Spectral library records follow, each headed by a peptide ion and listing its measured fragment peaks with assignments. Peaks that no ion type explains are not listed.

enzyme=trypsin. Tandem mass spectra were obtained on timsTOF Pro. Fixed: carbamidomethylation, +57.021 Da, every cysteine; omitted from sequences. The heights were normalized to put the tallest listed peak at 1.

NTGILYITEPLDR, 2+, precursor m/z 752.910
(216.096 0.024) <b2+>,(255.111 0.033) <b3-H2O+>,(256.096 0.042) <b3-NH3+>,(358.211 0.039) <a4+>,(368.192 0.024) <b4-H2O+>,(369.172 0.022) <b4-NH3+>,
(385.242 0.072) <int(TGIL)>,(386.199 0.055) <b4+>,(390.241 0.029) <int(ILY)>,(483.255 0.085) <y4-NH3+>,(499.288 0.053) <b5+>,(500.280 0.367) <y4+>,
(629.327 0.163) <y5+>,(730.374 0.602) <y6+>,(744.392 0.028) <p-NH3++>,(757.415 0.057) <b7-H2O+>,(843.460 0.329) <y7+>,(859.446 0.022) <b8-NH3+>,
(1005.519 1.000) <b9+>,(1119.606 0.263) <y9+>,(1289.715 0.059) <y11+>
Posterior probability: 0.99

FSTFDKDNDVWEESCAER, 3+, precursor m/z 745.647
(304.163 0.022) <y2+>,(316.127 0.023) <int(WE)>,(375.200 0.073) <y3+>,(445.170 0.040) <int(WEE)>,(473.202 0.021) <int(DKDN)>,(525.206 0.097) <y8-NH3++>,
(533.717 0.078) <y8++>,(535.226 0.197) <y4+>,(570.258 0.026) <a5+>,(576.259 0.022) <b10-H2O++>,(598.248 0.028) <b5+>,(605.230 0.034) <y5-NH3+>,
(622.259 0.428) <y5+>,(733.294 0.043) <y6-H2O+>,(734.295 0.167) <b12-NH3++>,(751.301 0.718) <y6+>,(823.367 0.030) <b7-H2O+>,(841.372 0.024) <b7+>,
(862.331 0.204) <y7-H2O+>,(863.314 0.033) <y7-NH3+>,(880.344 1.000) <y7+>,(950.399 0.051) <y15++>,(955.425 0.021) <b8+>,(1053.428 0.057) <b9-NH3+>,
(1066.426 0.632) <y8+>,(1070.451 0.173) <b9+>,(1141.514 0.163) <a10+>,(1152.492 0.059) <b10-NH3+>,(1165.491 0.035) <y9+>,(1169.507 0.396) <b10+>,
(1337.565 0.059) <b11-H2O+>,(1355.572 0.047) <b11+>,(1484.637 0.111) <b12+>,(1881.771 0.039) <y15-H2O+>,(1982.821 0.077) <y16-H2O+>,(2000.829 0.165) <y16+>,
(2069.824 0.080) <y17-H2O+>
Posterior probability: 0.99

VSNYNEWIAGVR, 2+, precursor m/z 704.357
(331.209 0.158) <y3+>,(402.242 0.449) <y4+>,(515.332 0.603) <y5+>,(690.273 0.186) <b6-NH3+>,(695.360 0.183) <p-H2O++>,(695.840 0.166) <p-NH3++>,
(701.410 1.000) <y6+>,(830.456 0.549) <y7+>,(944.492 0.724) <y8+>,(1107.560 0.217) <y9+>,(1221.595 0.343) <y10+>,(1308.659 0.068) <y11+>
Posterior probability: 0.99